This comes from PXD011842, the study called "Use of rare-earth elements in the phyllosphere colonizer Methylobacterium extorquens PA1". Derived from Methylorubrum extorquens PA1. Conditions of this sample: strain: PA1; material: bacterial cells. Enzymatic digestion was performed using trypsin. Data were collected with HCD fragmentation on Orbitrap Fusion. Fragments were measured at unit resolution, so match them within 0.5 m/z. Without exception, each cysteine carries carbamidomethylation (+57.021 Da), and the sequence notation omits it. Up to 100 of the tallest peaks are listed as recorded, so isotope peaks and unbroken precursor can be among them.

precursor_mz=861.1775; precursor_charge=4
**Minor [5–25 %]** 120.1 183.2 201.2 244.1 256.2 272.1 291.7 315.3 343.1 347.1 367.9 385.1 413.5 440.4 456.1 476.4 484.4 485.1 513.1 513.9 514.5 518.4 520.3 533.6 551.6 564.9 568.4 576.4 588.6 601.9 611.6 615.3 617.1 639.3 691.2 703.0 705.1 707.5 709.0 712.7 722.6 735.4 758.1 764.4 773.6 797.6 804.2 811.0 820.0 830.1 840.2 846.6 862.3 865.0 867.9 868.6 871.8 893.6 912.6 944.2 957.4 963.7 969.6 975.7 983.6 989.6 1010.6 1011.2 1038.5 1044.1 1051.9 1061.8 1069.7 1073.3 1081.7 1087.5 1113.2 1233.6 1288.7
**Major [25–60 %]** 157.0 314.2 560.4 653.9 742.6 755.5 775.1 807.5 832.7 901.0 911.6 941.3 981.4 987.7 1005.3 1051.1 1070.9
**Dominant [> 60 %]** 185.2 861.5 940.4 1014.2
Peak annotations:
mz,ion
832.7,y17²⁺
911.6,y19²⁺
940.4,y20²⁺
1113.2,y23²⁺
185.2,b2
314.2,b3
413.5,b4
484.4,b5
742.6,b7
1288.7,b12
709.0,b13²⁺
811.0,b15²⁺
Best hit: ALEVAEEKEAM(ox)AQFGSADSGASLGDILGAAFNKK
Estimated probability: 0.99
Also possible: n/a
PTMs: oxidation on M11 | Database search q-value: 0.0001 | Protein: 30S ribosomal protein S1 (rpsA, A0A1S1P200) | Stretches of unproven order: A1-L2, K8-M11, S16-A17, D18-K34